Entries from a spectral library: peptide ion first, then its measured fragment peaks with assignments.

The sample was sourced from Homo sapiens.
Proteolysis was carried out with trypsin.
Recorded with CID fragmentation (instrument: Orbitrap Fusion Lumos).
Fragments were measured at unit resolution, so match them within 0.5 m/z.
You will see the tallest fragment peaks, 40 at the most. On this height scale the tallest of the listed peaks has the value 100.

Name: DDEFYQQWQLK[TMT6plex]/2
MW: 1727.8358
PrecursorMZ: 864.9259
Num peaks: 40
360.1 9 b3
376.3 75 y1
489.4 72 y2
507.2 20 b4
588.4 7
611.8 13 y7++
617.5 78 y3
618.3 8 y3 M+1
652.3 9 b5-H2O
670.3 32 b5
685.4 25 y8++
750.0 9 y9++
798.4 29 b6
800.6 8
803.6 100 y4
811.4 10
833.1 57
834.6 19
842.1 17
847.2 23
848.2 16
856.1 26 precursor-H2O++
908.4 9 b7-H2O
909.3 7
914.5 8 y5-NH3
926.4 45 b7
931.6 69 y5
1042.6 9 y6-NH3
1059.7 73 y6
1094.5 8 b8-H2O
1095.4 9 b8-NH3
1112.4 61 b8
1142.5 9
1222.7 43 y7
1223.5 9
1240.5 41 b9
1335.5 10 b10-H2O
1336.6 11 b10-NH3
1353.6 91 b10
1354.8 9 b10 M+1
Match probability: 0.99

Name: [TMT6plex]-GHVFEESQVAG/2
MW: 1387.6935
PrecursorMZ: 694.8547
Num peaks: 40
464.8 2
476.2 2
508.1 3
516.8 3
523.4 2 b3
547.3 2
558.3 4
559.6 4
563.3 25 b8-H2O++
572.3 45 b8++
576.2 2
577.3 3
578.3 2
595.0 3
607.8 6
612.9 5
621.8 100 b9++
622.6 3
630.7 4
649.0 2
657.3 62 b10++
658.1 3
659.3 12
662.1 3
662.9 8
665.4 3
670.5 4 b4
673.9 7
676.9 3
678.3 2
686.0 7 precursor-H2O++
687.1 3
768.6 5
799.3 2 b5
804.2 12
811.5 2
812.6 2
928.5 5 b6
1015.5 3 b7
1143.6 4 b8
Match probability: 0.99

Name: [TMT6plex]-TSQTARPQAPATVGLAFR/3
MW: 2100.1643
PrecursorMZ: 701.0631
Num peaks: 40
376.3 19 y3-NH3
433.3 16
437.8 30 b6++
548.4 19
563.3 17 y5
571.8 21
585.8 17 b9++
606.1 16
647.6 34 b4
650.6 17
651.4 26
654.9 15
661.5 19
665.6 16
669.1 16
674.1 17
677.1 24
679.6 59
680.6 51
683.3 31
684.5 24
685.4 74
686.5 100
689.4 33
690.1 28
692.0 36
695.1 38 precursor-H2O+++
720.4 31 b12++
798.5 70 b14++
855.1 55 b15++
857.6 28 b6-NH3
885.9 39 y17++
890.6 82 b16++
931.6 54 y9
936.6 29
963.9 23 b17++
972.3 94
973.3 74
974.1 40
1227.7 45 y12
Match probability: 0.99

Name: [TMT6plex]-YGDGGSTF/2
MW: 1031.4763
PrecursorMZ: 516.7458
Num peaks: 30
166.1 9 y1
267.2 10 y2
354.1 1
376.3 5
411.3 2 y4
416.2 2
420.3 1
422.1 1
425.2 35
434.2 6
468.2 1
471.6 3
473.3 1
474.4 1
489.8 2
495.6 4
498.8 100
500.4 1
504.8 2
507.7 84 precursor-H2O++
508.4 3
510.5 1
523.4 1
565.2 2
657.3 2
679.4 3 b5
748.3 2 b6-H2O
766.4 19 b6
849.4 3 b7-H2O
867.5 41 b7
Match probability: 0.99